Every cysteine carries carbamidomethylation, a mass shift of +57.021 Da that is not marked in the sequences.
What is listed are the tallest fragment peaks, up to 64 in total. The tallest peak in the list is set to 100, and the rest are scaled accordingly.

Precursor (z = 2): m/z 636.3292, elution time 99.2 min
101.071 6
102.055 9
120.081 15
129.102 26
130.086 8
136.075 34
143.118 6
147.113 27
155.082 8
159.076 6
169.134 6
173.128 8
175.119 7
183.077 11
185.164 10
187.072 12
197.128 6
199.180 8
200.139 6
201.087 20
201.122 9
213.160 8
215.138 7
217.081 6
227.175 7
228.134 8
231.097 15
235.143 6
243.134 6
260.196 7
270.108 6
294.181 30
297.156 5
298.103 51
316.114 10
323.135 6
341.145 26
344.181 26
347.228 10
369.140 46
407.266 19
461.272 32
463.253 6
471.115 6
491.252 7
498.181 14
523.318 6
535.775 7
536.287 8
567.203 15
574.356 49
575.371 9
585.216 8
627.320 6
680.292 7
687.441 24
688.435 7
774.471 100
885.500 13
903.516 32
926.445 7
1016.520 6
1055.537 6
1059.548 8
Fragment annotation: 774.471 [y7], 298.103 [b3], 574.356 [y5], 369.140 [b4], 903.516 [y8], 461.272 [y4], 147.113 [y1], 129.102 [y1-H2O], 341.145 [a4], 687.441 [y6], 201.087 [internal AE], 567.203 [b6-H2O], 498.181 [b5], 885.500 [y8-H2O], 187.072 [internal AD], 183.077 [b2], 347.228 [y3], 316.114 [internal DAE], 201.122 [internal SI], 102.055 [imm(E)], 199.180 [internal II-CO], 536.287 [y10-H2O++], 228.134 [internal IN], 130.086 [y1-NH3], 585.216 [b6], 155.082 [a2], 173.128 [internal SI-CO], 260.196 [y2], 227.175 [internal II], 680.292 [b7-H2O], 200.139 [internal IN-CO], 217.081 [internal ES], 159.076 [internal AD-CO], 101.071 [imm(Q)], 627.320 [precursor-H2O++], 270.108 [a3]
What it could be: {"[Gln->pyro-Glu]-QADAESIINSLK": "99%"}
Modifications: cyclisation to pyroglutamate on the N-terminus
Chemical formula: C54H90N14O21
Calculated mass: 1270.6405 Da
Error: +2.6 ppm
Explained intensity: 70%
Source protein: Valine--tRNA ligase (valS, A0A412YI93)
Residues: 857-868
Neutral mass: 1270.644 Da
Residues the ladder does not order: Q1-A2

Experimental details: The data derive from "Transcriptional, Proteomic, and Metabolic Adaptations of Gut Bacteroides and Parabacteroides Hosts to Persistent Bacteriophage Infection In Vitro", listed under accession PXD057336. Protease: trypsin. These are HCD spectra acquired on Orbitrap Exploris 480.